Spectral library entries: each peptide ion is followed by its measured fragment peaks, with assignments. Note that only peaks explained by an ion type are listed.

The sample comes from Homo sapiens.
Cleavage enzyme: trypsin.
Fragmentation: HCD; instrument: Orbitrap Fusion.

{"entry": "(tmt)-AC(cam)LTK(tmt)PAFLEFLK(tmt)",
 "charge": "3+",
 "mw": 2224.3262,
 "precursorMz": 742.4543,
 "mzs": [120.081, 133.043, 230.170, 301.208, 376.275, 461.239, 489.359, 516.820, 600.863, 636.429, 674.395, 730.942, 765.472, 775.987, 795.460, 795.965, 869.001, 878.552, 925.535, 963.067, 1025.627, 1026.627, 1193.710],
 "intensities": [23, 11, 78, 16, 100, 11, 63, 25, 21, 23, 45, 23, 21, 10, 29, 36, 13, 15, 16, 10, 13, 13, 29],
 "ann": ["imm(F)", "imm(C(cam))", "cleaved tag", "b1", "y1", "b2", "y2", "b5++", "b7++", "y3", "b8++", "b9++", "y4", "y9++", "b10++", "b10++ M+1", "b11++", "y5", "b12++", "y12++", "y6", "y6 M+1", "y8"]}
Probability correct: 90%

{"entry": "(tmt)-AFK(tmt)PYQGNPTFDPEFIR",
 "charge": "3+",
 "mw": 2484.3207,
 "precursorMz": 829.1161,
 "mzs": [120.080, 175.119, 227.102, 230.170, 271.176, 273.212, 301.207, 374.171, 403.270, 418.246, 435.271, 448.276, 461.204, 533.328, 597.359, 625.868, 643.358, 644.343, 661.367, 682.890, 776.395, 777.540, 781.937, 805.533, 823.109, 823.441, 855.477, 904.475, 912.988, 923.467, 1024.509, 1026.036, 1065.648, 1093.068, 1121.564, 1235.598, 1250.725, 1251.738, 1292.631, 1293.627, 1336.777, 1364.775, 1680.798],
 "intensities": [3, 8, 3, 18, 2, 2, 6, 3, 9, 2, 6, 3, 5, 5, 9, 7, 1, 2, 100, 27, 2, 2, 5, 7, 2, 13, 2, 8, 48, 5, 3, 3, 2, 2, 15, 2, 2, 2, 5, 6, 1, 6, 6],
 "ann": ["imm(F)", "y1", "PE internal", "cleaved tag", "y2-NH3", "a1", "b1", "PEF internal", "b3++", "y3-NH3", "y3", "b2", "PTFD internal", "b5++", "b6++", "b7++", "y5-H2O", "y5-NH3", "y5", "b8++", "y6", "a3", "b10++", "b3", "p-H2O+++", "p-NH3+++", "b11++", "b12-NH3++", "b12++", "y7", "y8", "b14++", "b5", "y16++", "y9", "y10", "b7", "b7 M+1", "y11", "y11 M+1", "a8", "b8", "y14"]}
Probability correct: 99%

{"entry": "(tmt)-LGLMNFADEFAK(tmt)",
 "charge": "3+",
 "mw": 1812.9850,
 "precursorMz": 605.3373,
 "mzs": [102.055, 104.053, 120.081, 159.076, 187.071, 191.118, 217.082, 219.113, 230.170, 234.124, 245.077, 246.091, 262.119, 297.695, 315.260, 316.114, 334.139, 343.255, 376.276, 392.146, 400.275, 447.313, 448.185, 485.366, 513.360, 594.382, 616.406, 644.401, 705.413, 723.424, 730.448, 758.444, 820.442, 838.452, 877.519, 891.482, 905.512, 909.489, 948.553, 976.551, 1074.551, 1091.576, 1192.622, 1220.618],
 "intensities": [6, 8, 86, 2, 4, 3, 4, 3, 17, 4, 11, 4, 2, 2, 3, 2, 4, 6, 62, 2, 7, 78, 2, 5, 44, 49, 3, 32, 6, 16, 5, 100, 3, 30, 8, 2, 17, 10, 2, 11, 2, 20, 3, 14],
 "ann": ["imm(E)", "imm(M)", "imm(F)", "AD-CO internal", "AD internal", "FA-CO internal", "DE-CO internal", "FA internal", "cleaved tag", "NF-CO internal", "DE internal", "MN internal", "NF internal", "y3++", "a1", "ADE internal", "FAD internal", "b1", "y1", "DEF internal", "b2", "y2", "NFAD internal", "a3", "b3", "y3", "a4", "b4", "y4-H2O", "y4", "a5", "b5", "y5-H2O", "y5", "a6", "y6-H2O", "b6", "y6", "a7", "b7", "b8-NH3", "b8", "a9", "b9"]}
Probability correct: 99%